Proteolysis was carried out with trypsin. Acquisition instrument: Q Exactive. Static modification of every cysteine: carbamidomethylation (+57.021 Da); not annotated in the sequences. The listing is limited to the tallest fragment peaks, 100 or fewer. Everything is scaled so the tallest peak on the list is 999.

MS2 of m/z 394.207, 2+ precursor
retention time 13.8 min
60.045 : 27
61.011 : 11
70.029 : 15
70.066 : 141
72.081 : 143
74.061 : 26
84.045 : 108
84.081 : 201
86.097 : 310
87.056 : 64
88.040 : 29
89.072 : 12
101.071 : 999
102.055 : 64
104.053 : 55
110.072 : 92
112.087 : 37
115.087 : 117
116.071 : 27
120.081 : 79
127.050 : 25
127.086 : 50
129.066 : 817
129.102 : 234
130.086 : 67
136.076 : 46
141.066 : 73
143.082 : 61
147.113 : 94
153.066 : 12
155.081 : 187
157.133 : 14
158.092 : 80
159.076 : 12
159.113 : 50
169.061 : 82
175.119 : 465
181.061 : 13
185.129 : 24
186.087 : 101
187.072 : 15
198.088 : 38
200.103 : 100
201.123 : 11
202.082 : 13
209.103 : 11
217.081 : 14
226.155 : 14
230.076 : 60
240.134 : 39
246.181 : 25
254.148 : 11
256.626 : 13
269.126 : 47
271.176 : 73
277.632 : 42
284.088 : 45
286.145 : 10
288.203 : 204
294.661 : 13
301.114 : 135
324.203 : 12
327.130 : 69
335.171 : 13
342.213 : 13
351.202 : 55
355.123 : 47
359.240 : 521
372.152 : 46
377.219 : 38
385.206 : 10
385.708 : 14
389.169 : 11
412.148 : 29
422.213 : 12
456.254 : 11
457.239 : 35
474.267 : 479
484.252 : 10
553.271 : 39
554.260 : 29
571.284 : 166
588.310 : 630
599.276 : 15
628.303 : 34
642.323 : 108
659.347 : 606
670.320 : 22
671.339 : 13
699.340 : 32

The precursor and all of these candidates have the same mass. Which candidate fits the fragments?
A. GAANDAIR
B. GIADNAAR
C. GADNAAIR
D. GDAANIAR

Answer A: GAANDAIR.

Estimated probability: 99%
Peaks accounted for: 86.097 is L/I immonium, 87.056 is N immonium, 88.040 is D immonium, 101.071 is a2, 112.087 is R-NH3 immonium, 115.087 is int(AA-CO), 129.066 is b2, 143.082 is int(AA), 157.133 is int(AI-CO), 158.092 is y1-NH3, 159.076 is int(DA-CO), 175.119 is y1, 185.129 is int(AI), 186.087 is int(AN), 187.072 is int(DA), 200.103 is b3, 202.082 is int(ND-CO), 230.076 is int(ND), 271.176 is y2-NH3, 286.145 is y5-NH3^2+, 288.203 is y2, 294.661 is y5^2+, 301.114 is int(AND), 342.213 is y3-NH3, 359.240 is y3, 372.152 is int(AAND), 412.148 is b5-NH3, 456.254 is y4-H2O, 457.239 is y4-NH3, 474.267 is y4, 571.284 is y5-NH3, 588.310 is y5, 642.323 is y6-NH3, 659.347 is y6